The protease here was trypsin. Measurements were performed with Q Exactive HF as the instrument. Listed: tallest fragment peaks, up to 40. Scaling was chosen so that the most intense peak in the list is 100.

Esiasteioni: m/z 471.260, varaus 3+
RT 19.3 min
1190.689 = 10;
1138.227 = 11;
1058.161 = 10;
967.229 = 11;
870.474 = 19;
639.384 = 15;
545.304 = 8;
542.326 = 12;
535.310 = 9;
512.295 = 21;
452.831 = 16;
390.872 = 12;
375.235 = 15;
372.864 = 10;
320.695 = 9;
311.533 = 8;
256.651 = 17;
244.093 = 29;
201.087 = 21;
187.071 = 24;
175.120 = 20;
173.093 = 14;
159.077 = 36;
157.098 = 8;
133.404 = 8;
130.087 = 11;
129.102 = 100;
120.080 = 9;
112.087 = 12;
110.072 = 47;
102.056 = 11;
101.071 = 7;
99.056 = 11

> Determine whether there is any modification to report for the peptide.
Modifications to report: none.

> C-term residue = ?
R, that is, arginine.

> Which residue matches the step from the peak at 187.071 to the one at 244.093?
For a gap of 57.022, the match is glycine (G), with residue mass 57.021.

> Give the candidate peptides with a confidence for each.
DAGVAKGTSLHSLR
P(correct): 0.99

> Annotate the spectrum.
175.120,y1
375.235,y3
512.295,y4
256.651,y4++
870.474,y8
535.310,y10++
187.071,b2
244.093,b3
159.077,a2
129.102,internal GV-CO
157.098,internal GV
110.072,imm. H
112.087,imm. R-NH3

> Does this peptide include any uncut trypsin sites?
Number missed: 1, directly after K6.

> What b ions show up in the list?
b2 and b3.

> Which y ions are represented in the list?
y1, y3, y4, y8 and y10.

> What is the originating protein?
Proprotein convertase subtilisin/kexin type 9 (Pcsk9, P59996, Rattus norvegicus), residues 237 to 250.